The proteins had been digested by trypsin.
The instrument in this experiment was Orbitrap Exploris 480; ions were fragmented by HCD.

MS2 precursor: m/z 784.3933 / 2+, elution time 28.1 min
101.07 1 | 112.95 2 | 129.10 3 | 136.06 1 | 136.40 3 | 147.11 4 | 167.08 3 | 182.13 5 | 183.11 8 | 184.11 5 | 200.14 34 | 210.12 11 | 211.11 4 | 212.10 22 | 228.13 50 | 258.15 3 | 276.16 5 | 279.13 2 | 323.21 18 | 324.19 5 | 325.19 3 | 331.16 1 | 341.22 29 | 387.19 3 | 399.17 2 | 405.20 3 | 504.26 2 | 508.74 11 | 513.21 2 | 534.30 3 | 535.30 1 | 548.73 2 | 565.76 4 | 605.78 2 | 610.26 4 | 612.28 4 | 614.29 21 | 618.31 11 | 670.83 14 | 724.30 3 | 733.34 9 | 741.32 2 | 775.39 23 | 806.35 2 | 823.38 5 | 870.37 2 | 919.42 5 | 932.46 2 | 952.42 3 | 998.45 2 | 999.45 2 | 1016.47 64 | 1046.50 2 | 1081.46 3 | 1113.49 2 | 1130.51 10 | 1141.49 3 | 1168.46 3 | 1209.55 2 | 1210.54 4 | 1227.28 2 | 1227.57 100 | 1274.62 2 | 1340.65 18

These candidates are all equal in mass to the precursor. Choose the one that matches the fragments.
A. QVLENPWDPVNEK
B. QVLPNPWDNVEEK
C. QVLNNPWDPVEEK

Candidate B.

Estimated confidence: 0.99
Peak identities:
y1 147.11
y2 276.16
y3 405.20
y4 504.26
y5 618.31
y6 733.34
y7 919.42
y8 1016.47
y8++ 508.74
y9 1130.51
y9++ 565.76
y10 1227.57
y10++ 614.29
y11 1340.65
y11++ 670.83
b2 228.13
b3 341.22
y1-H2O 129.10
y2-H2O 258.15
y3-H2O 387.19
y8-H2O 998.45
y8-NH3 999.45
y9-NH3 1113.49
y10-H2O 1209.55
y10-NH3 1210.54
y10-NH3++ 605.78
b2-H2O 210.12
b2-NH3 211.11
b3-H2O 323.21
b3-NH3 324.19
b5-H2O 534.30
b8-H2O 932.46
b9-H2O 1046.50
b11-H2O 1274.62
a1 101.07
a2 200.14
p-H2O++ 775.39
internal PN-CO 184.11
internal PN 212.10
internal LPN 325.19
internal PWD 399.17
internal NPWD 513.21
internal PNPWD 610.26
internal PWDNV 612.28
internal PNPWDN 724.30
internal PWDNVE 741.32